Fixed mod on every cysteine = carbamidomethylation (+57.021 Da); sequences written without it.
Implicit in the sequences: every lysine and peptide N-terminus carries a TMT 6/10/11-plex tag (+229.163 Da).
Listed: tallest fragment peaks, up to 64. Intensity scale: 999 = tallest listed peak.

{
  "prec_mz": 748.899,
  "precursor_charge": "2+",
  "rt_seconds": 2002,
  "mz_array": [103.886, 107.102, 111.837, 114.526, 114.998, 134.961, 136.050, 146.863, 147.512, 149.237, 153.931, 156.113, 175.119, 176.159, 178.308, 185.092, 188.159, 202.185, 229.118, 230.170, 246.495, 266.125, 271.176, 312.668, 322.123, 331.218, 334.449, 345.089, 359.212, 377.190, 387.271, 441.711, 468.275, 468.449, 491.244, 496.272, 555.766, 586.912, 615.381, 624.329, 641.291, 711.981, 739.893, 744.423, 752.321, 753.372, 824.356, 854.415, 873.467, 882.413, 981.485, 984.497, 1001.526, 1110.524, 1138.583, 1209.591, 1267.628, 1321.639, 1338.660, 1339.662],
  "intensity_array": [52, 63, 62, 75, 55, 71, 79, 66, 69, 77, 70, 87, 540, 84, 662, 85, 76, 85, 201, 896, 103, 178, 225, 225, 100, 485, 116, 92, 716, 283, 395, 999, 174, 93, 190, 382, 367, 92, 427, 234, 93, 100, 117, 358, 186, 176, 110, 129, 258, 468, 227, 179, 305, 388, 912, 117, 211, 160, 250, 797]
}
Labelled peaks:
- 175.119: y1 +R
- 387.271: y3 +VL
- 615.381: y5 +VE
- 744.423: y6 +E
- 873.467: y7 +E
- 1001.526: y8 +Q
- 1138.583: y9 +H
- 359.212: b1 +E
- 496.272: b2 +H
- 624.329: b3 +Q
- 753.372: b4 +E
- 882.413: b5 +E
- 441.711: b5^2+
- 981.485: b6 +V
- 491.244: b6^2+
- 1110.524: b7 +E
- 555.766: b7^2+
- 1209.591: b8 +V
- 271.176: y2-NH3
- 984.497: y8-NH3
- 331.218: a1
- 468.275: a2
- 854.415: a5
- 739.893: precursor-H2O^2+
- 229.118: int(EV)
- 266.125: int(HQ)
- 230.170: tag ion
Ranked matches:
1) EHQEEVEVLR 99%
Molecular formula: C61[13C]4H106N17[15N]O22
Bonds covered: 9 of 9
Protein match: Keratin, type I cytoskeletal 20 (Krt20, Q9D312)
Residues: 214-223
Taxon: Mus musculus
Measured neutral mass: 1495.783 Da
Order not shown by the fragments: none

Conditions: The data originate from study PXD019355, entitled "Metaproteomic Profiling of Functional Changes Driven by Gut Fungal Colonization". Sample source (organism): Mus musculus. Sample details: material: jejunal tissue. Cleavage enzyme: trypsin. The spectra come from Orbitrap Fusion Lumos, and fragmentation was by HCD.